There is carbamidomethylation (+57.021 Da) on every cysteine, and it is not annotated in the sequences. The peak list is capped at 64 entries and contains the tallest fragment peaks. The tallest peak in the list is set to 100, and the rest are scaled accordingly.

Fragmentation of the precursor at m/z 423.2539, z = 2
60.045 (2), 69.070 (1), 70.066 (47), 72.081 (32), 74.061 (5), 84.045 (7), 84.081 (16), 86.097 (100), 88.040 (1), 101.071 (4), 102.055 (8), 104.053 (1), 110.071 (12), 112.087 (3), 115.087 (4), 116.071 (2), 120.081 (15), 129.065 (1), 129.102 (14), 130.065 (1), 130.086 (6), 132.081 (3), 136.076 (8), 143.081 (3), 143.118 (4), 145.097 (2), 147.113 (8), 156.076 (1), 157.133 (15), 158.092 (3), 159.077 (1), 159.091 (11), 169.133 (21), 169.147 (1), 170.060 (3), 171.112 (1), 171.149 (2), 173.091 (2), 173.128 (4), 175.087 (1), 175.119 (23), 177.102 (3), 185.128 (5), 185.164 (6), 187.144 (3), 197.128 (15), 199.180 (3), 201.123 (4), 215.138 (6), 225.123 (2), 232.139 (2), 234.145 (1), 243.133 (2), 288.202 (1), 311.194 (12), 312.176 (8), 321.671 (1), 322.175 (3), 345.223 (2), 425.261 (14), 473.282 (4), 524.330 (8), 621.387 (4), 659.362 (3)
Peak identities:
175.119: y1 +R
312.176: y2 +H
425.261: y3 +I
524.330: y4 +V
621.387: y5 +P
311.194: y5²⁺
225.123: b2 +[Gln->pyro-Glu]-QL
322.175: b3 +P
158.092: y1-NH3
84.045: a1
197.128: a2
70.066: immonium P
72.081: immonium V
86.097: immonium L/I
101.071: immonium Q
110.071: immonium H
112.087: immonium R-NH3
Shortlist:
1. [Gln->pyro-Glu]-QLPVIHR, probability 98%
Elemental formula: C39H64N12O9; Intensity explained: 58%; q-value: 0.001; From protein: Ribosomal protein L15 (PANT1444_LOCUS1709, A0A7S0HAE4); Protein positions: 32-38; Taxon: Phaeocystis antarctica

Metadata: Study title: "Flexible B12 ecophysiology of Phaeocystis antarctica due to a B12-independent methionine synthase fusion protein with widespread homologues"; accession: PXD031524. The sample originates from Phaeocystis antarctica. Proteins were proteolysed with trypsin. Spectra were acquired on Q Exactive.